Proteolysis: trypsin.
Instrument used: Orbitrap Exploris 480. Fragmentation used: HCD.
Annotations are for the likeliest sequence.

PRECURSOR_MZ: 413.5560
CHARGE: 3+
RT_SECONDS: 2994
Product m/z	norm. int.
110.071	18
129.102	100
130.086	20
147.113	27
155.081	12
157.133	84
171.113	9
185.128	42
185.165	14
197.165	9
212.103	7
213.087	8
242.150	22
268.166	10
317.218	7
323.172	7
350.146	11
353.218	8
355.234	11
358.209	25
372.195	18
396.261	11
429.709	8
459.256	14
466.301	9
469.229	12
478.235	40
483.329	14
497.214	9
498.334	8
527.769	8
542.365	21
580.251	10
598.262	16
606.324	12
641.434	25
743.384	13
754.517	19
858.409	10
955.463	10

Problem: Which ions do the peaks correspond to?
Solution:
ion	m/z
y1	147.11
y3	358.21
y4	459.26
y5	606.32
y6	743.38
y6(2+)	372.20
y7	858.41
y7(2+)	429.71
y8	955.46
y8(2+)	478.24
y9(2+)	527.77
b2	185.13
y1-H2O	129.10
y1-NH3	130.09
y8-H2O(2+)	469.23
a2	157.13
int. PN	212.10
int. PD	213.09
int. PDH	350.15
int. PDHF	497.21
int. PDHFT	598.26
imm H	110.07

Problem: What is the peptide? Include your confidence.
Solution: ALVPDHFTPNK
Estimated probability: 99%

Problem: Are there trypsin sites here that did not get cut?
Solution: No.

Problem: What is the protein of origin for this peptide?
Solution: 3-isopropylmalate dehydratase large subunit (leuC, A0A857DJJ4), residues 61 to 71.

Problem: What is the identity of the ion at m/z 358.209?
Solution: That's y3 at m/z 358.209, in other words the last 3 residues (PNK), charge 1+.